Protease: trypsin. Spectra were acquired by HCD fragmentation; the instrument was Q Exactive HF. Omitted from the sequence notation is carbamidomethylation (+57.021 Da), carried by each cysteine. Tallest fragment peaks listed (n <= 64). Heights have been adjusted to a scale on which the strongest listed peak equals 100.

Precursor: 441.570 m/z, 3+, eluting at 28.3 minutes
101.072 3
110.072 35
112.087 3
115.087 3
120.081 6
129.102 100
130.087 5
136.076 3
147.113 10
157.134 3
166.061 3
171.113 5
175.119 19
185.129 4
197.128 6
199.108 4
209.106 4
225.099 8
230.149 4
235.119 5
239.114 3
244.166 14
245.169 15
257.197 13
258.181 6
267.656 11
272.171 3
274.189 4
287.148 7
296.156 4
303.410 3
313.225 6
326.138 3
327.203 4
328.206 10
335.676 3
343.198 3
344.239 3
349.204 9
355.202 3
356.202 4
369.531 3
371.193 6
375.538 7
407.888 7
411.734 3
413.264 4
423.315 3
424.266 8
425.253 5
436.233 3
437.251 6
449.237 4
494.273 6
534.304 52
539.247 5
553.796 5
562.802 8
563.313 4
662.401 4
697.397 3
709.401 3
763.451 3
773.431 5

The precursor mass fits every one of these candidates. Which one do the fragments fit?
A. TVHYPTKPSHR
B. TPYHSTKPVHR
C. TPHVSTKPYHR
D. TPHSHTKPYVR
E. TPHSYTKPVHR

Choice D, TPHSHTKPYVR. Matches (b and y ions) = 2 for A, 3 for B, 4 for C, 10 for D and 4 for E.

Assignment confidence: 0.99
Ion assignments: 534.304 -> y(4), 110.072 -> immonium H, 175.119 -> y(1), 267.656 -> y(4)^2+, 562.802 -> y(9)^2+, 375.538 -> y(9)^3+, 407.888 -> y(10)^3+, 437.251 -> y(3), 494.273 -> y(8)^2+, 171.113 -> a(2), 553.796 -> y(9)-H2O^2+, 199.108 -> b(2), 327.203 -> internal TKP, 662.401 -> y(5), 274.189 -> y(2), 136.076 -> immonium Y, 112.087 -> immonium R-NH3, 763.451 -> y(6)